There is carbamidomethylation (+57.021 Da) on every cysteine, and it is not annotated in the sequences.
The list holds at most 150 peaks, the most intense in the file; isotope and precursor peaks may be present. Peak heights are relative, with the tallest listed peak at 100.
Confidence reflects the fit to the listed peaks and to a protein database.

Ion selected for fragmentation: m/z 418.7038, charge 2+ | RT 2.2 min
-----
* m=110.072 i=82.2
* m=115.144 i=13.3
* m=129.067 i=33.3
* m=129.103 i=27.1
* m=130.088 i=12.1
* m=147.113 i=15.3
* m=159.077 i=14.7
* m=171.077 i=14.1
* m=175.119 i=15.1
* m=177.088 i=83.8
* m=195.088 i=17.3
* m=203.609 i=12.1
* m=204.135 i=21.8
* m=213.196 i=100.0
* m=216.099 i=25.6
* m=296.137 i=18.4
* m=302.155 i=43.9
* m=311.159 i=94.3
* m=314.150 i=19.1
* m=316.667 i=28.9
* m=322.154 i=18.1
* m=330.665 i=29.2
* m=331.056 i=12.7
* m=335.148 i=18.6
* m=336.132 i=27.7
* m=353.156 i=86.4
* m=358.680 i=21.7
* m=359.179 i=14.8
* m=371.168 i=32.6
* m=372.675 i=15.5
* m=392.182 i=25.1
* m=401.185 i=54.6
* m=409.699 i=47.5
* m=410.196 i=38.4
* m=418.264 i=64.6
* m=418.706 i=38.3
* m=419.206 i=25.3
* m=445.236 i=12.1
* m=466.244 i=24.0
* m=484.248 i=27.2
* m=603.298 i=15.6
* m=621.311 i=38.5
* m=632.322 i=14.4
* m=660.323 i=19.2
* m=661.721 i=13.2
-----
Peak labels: 177.088 = y2+ +TG; 314.150 = y3+ +H; 371.168 = y4+ +G; 484.248 = y5+ +I; 621.311 = y6+ +H; 311.159 = y6++; 216.099 = b2+ +TN; 353.156 = b3+ +H; 466.244 = b4+ +I; 660.323 = b6+ +GH; 330.665 = b6++; 159.077 = y2-H2O+; 296.137 = y3-H2O+; 603.298 = y6-H2O+; 302.155 = y6-H2O++; 335.148 = b3-H2O+; 336.132 = b3-NH3+; 322.154 = b6-NH3++; 372.675 = b7-NH3++; 409.699 = p-H2O++; 410.196 = p-NH3++; 418.706 = p++; 195.088 = int GH; 110.072 = immonium H; 419.206 = p++ M+1
Leading candidate: TNHIGHTG
P(correct): 98%
Also possible: -
Calculated mass: 835.3937 Da; Matched intensity: 63%; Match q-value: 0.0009; Protein: Small ribosomal subunit protein RACK1 (gnb2l1, O42248); Protein positions: 186-193; Protein's organism: Danio rerio; Observed mass: 835.393 Da; Termini: one end was not made by the enzyme; Order not shown by the fragments: T1-N2, T7-G8

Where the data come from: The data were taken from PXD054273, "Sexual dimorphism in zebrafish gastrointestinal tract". This one is from Danio rerio. The peptides come from proteins digested with trypsin. Spectra were recorded on Q Exactive HF using HCD fragmentation.